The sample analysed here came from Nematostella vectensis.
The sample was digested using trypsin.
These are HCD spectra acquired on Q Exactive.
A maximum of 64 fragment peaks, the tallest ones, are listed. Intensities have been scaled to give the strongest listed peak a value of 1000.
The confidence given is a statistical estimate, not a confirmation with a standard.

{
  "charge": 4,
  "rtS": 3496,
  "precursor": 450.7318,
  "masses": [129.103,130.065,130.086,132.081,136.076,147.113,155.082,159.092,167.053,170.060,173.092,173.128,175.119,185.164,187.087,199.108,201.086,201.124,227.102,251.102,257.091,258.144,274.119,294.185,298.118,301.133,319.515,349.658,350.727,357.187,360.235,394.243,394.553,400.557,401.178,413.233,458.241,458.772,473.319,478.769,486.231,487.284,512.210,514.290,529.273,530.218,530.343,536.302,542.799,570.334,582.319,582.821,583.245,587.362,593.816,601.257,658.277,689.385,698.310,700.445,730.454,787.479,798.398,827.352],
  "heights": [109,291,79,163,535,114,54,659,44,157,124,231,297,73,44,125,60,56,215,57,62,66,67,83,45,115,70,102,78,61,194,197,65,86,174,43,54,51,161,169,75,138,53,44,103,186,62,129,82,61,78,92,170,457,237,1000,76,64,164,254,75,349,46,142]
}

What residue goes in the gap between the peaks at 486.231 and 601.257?
Taking the difference yields 115.026, in agreement with aspartate (D), residue mass 115.027.

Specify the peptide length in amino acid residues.
Residues: 14.

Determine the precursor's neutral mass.
Neutral mass = 4 × (m/z − 1.00728) = 1798.898 Da.

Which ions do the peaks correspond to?
159.09 imm. W
173.09 a2
173.13 internal SL-CO
175.12 y1
199.11 internal PE-CO
201.09 b2
201.12 internal SL
227.10 internal PE
274.12 internal WS
294.19 y4++
301.13 b5++
349.66 b6++
350.73 y5++
357.19 b3
360.24 y2
394.24 y6++
400.56 y9+++
401.18 internal RED
473.32 y3
478.77 y7-NH3++
486.23 b4
487.28 y7++
530.22 internal ERED
542.80 y8-H2O++
570.33 y4-NH3
583.25 b5-H2O
587.36 y4
601.26 b5
698.31 b6
700.45 y5
787.48 y6
827.35 b7

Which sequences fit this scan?
AEREDPEWSLNIK[+57.0215]R (90%)

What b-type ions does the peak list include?
b2, b3, b4, b5, b6 and b7.

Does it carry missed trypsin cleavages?
1 skipped, after R3.

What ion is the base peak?
That's b5 at m/z 601.257, in other words the first 5 residues (AERED), charge 1+.

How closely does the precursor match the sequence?
The theoretical value, m/z 450.7313, yields a relative error of +1.0 ppm.